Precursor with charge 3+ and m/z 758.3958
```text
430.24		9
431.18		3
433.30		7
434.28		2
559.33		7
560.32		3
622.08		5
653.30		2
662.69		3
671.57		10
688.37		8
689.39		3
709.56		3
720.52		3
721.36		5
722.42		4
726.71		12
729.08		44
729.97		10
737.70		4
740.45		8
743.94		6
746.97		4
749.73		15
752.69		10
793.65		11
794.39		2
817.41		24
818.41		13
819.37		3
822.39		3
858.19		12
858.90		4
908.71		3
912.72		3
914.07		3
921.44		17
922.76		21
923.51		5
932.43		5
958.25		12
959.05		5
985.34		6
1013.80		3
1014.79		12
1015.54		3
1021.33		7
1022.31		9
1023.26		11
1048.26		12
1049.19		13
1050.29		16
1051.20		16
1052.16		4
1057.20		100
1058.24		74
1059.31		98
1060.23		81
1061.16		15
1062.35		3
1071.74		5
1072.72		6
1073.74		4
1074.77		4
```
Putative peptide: [TMTpro]-QC[Carbamidomethyl]QTSK[TMTpro]DEEEALAR
Certainty: 99%
Theoretical neutral mass: 2272.1615 Da
Intensity explained: 32%
Bond coverage: 11 of 13
Measured neutral mass: 2272.166 Da
Fragment assignments:
```text
430.24		9 (y4+)
431.18		3 (y4+ M+1)
433.30		7 (b1+)
434.28		2 (b1+ M+1)
559.33		7 (y5+)
560.32		3 (unassigned)
622.08		5 (unassigned)
653.30		2 (unassigned)
662.69		3 (unassigned)
671.57		10 (b6++)
688.37		8 (y6+)
689.39		3 (y6+ M+1)
709.56		3 (unassigned)
720.52		3 (unassigned)
721.36		5 (b3+)
722.42		4 (unassigned)
726.71		12 (y10++)
729.08		44 (b7++)
729.97		10 (unassigned)
737.70		4 (unassigned)
740.45		8 (unassigned)
743.94		6 (unassigned)
746.97		4 (unassigned)
749.73		15 (unassigned)
752.69		10 (precursor-H2O+++)
793.65		11 (b8++)
794.39		2 (unassigned)
817.41		24 (y7+)
818.41		13 (y7+ M+1)
819.37		3 (unassigned)
822.39		3 (b4+)
858.19		12 (b9++)
858.90		4 (unassigned)
908.71		3 (unassigned)
912.72		3 (unassigned)
914.07		3 (unassigned)
921.44		17 (y13++)
922.76		21 (b10++)
923.51		5 (unassigned)
932.43		5 (y8+)
958.25		12 (b11++)
959.05		5 (unassigned)
985.34		6 (unassigned)
1013.80		3 (unassigned)
1014.79		12 (b12++)
1015.54		3 (unassigned)
1021.33		7 (unassigned)
1022.31		9 (unassigned)
1023.26		11 (unassigned)
1048.26		12 (unassigned)
1049.19		13 (unassigned)
1050.29		16 (b13++)
1051.20		16 (unassigned)
1052.16		4 (unassigned)
1057.20		100 (unassigned)
1058.24		74 (unassigned)
1059.31		98 (unassigned)
1060.23		81 (unassigned)
1061.16		15 (unassigned)
1062.35		3 (unassigned)
1071.74		5 (unassigned)
1072.72		6 (unassigned)
1073.74		4 (unassigned)
1074.77		4 (unassigned)
```

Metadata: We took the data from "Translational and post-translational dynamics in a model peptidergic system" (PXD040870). Sample source (organism): Rattus norvegicus. The peptides result from digestion with trypsin. Fragmentation was carried out by CID, with Orbitrap Fusion Lumos as the instrument. Fragment m/z values are accurate only to about 0.5.